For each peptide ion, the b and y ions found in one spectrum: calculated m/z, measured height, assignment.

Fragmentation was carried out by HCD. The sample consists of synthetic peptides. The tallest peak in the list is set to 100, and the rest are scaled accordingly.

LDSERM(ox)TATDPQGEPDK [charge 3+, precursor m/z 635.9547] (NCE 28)
229.118:19 <b2>
359.193:13 <y3>
385.688:100 <y7^2+>
460.711:14 <b8^2+>
511.235:15 <b9^2+>
545.257:31 <y5>
568.748:23 <b10^2+>
731.336:13 <y13^2+>
770.368:96 <y7>
839.373:56 <y15^2+>
896.886:18 <y16^2+>
920.414:17 <b8>
986.443:29 <y9>

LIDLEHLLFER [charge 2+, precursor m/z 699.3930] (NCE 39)
175.119:64 <y1>
227.175:37 <b2>
304.162:15 <y2>
342.202:62 <b3>
407.732:27 <y6^2+>
451.230:28 <y3>
528.795:4 <y8^2+>
564.314:60 <y4>
586.309:15 <y9^2+>
642.851:4 <y10^2+>
677.398:72 <y5>
721.388:22 <b6>
814.457:100 <y6>
943.500:48 <y7>
1056.584:31 <y8>
1171.611:93 <y9>

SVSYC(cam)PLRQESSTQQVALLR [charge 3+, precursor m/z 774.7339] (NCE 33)
175.119:15 <y1>
187.108:38 <b2>
274.140:17 <b3>
288.203:5 <y2>
350.229:2 <y6^2+>
401.287:7 <y3>
437.203:2 <b4>
472.324:27 <y4>
571.393:22 <y5>
699.451:26 <y6>
758.416:7 <y13^2+>
814.958:2 <y14^2+>
827.510:15 <y7>
863.484:83 <y15^2+>
928.557:8 <y8>
943.499:50 <y16^2+>
963.472:2 <b8>
1015.589:7 <y9>
1025.031:26 <y17^2+>
1068.547:100 <y18^2+>
1102.621:10 <y10>
1220.573:3 <b10>
1231.664:2 <y11>
1307.605:2 <b11>
1359.723:4 <y12>
1394.637:2 <b12>
1495.685:2 <b13>

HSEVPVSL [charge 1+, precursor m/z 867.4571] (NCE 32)
219.134:4 <y2>
225.098:44 <b2>
318.202:2 <y3>
354.141:74 <b3>
415.255:24 <y4>
453.209:100 <b4>
514.324:6 <y5>
550.262:6 <b5>
649.330:8 <b6>
736.362:3 <b7>

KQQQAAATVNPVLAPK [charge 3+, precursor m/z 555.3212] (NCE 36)
147.113:12 <y1>
244.166:83 <y2>
257.143:8 <b4^2+>
292.661:24 <b5^2+>
312.708:26 <y6^2+>
315.203:42 <y3>
328.180:10 <b6^2+>
363.698:1 <b7^2+>
369.729:1 <y7^2+>
385.219:9 <b3>
414.222:10 <b8^2+>
428.287:35 <y4>
513.278:22 <b4>
527.355:10 <y5>
584.315:41 <b5>
624.408:100 <y6>
655.352:49 <b6>
704.401:1 <y14^2+>
726.389:42 <b7>
738.451:63 <y7>
827.437:31 <b8>
837.519:13 <y8>
926.505:6 <b9>
938.567:8 <y9>
1009.604:6 <y10>
1040.548:5 <b10>

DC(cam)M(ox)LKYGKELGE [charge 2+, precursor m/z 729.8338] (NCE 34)
148.060:32 <y1>
205.082:56 <y2>
276.065:100 <b2>
318.166:22 <y3>
423.100:90 <b3>
447.209:4 <y4>
462.245:5 <y8^2+>
506.733:4 <b8^2+>
518.787:2 <y9^2+>
536.184:18 <b4>
571.254:32 <b9^2+>
575.304:10 <y5>
592.305:13 <y10^2+>
627.797:13 <b10^2+>
632.325:34 <y6>
656.307:4 <b11^2+>
664.279:4 <b5>
672.320:13 <y11^2+>
795.388:39 <y7>
827.343:11 <b6>
884.364:7 <b7>
923.483:36 <y8>
1012.459:5 <b8>
1036.567:17 <y9>
1141.502:5 <b9>
1183.603:4 <y10>

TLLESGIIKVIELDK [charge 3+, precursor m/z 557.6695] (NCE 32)
147.113:10 <y1>
215.139:34 <b2>
262.140:6 <y2>
328.223:2 <b3>
375.224:5 <y3>
504.266:3 <y4>
564.355:4 <y10^2+>
607.871:26 <y11^2+>
617.350:3 <y5>
672.393:32 <y12^2+>
716.419:7 <y6>
728.935:100 <y13^2+>
785.477:5 <y14^2+>
844.514:9 <y7>
957.598:8 <y8>
1214.735:5 <y11>

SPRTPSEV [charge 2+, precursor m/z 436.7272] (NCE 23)
118.086:43 <y1>
185.092:3 <b2>
221.624:1 <b4^2+>
247.129:4 <y2>
270.150:6 <b5^2+>
313.666:10 <b6^2+>
341.193:4 <b3>
378.188:26 <b7^2+>
393.211:5 <y7^2+>
431.214:4 <y4>
442.241:14 <b4>
532.261:1 <y5>
539.294:2 <b5>
626.326:43 <b6>
688.362:5 <y6>
755.368:100 <b7>
785.415:1 <y7>

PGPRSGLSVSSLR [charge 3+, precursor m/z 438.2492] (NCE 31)
155.081:8 <b2>
175.119:15 <y1>
204.621:1 <b4^2+>
231.637:3 <y4^2+>
276.648:2 <b6^2+>
288.203:4 <y2>
333.190:6 <b7^2+>
375.235:16 <y3>
376.706:14 <b8^2+>
408.235:1 <b4>
426.240:2 <b9^2+>
462.267:96 <y4>
469.756:1 <b10^2+>
495.267:3 <b5>
531.307:2 <y10^2+>
552.289:12 <b6>
561.336:26 <y5>
579.833:39 <y11^2+>
608.344:100 <y12^2+>
648.367:29 <y6>
665.373:18 <b7>
752.405:26 <b8>
851.473:4 <b9>
905.505:3 <y9>